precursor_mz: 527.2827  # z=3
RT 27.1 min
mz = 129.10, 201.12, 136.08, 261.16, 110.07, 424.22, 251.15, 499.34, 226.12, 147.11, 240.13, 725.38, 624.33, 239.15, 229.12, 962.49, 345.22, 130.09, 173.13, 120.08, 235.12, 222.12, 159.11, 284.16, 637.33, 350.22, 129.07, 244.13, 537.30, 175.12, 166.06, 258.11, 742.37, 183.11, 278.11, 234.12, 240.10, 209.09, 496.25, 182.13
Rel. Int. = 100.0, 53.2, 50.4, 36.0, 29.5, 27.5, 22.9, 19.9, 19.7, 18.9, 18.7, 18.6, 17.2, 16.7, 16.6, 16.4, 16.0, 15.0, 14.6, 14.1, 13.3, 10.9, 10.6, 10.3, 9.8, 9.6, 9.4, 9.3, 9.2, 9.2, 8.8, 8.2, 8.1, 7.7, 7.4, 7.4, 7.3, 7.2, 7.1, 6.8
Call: VEQKQELTSLYNK, 99%
Modifications: none | Formula: C69H114N18O24 | Monoisotopic mass: 1578.8253 Da | Explained intensity: 53% | Protein: Putative phosphoesterase BG04_3039 (BG04_3039, A0A0B6APP0) | Species: Priestia megaterium
Annotation:
129.10,y1-H2O
130.09,y1-NH3
136.08,immonium Y
147.11,y1
201.12,a2
229.12,b2
244.13,y2-NH3
261.16,y2
424.22,y3
537.30,y4
624.33,y5
725.38,y6
742.37,b6
Further peaks fit a co-eluting peptide: LHVYAGEAHPHEAQKPEVYELRG, charge 5, m/z 526.87; its peaks: b2 251.15, y3 345.22, b3 350.22, y5 637.33, y8 962.49

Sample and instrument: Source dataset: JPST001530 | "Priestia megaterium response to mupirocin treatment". Taxonomy: Priestia megaterium NBRC 15308 = ATCC 14581. Experimental condition: strain: NBRC 15308 (ATCC 14581). Enzyme used for proteolysis: trypsin. Spectrometer: Q Exactive.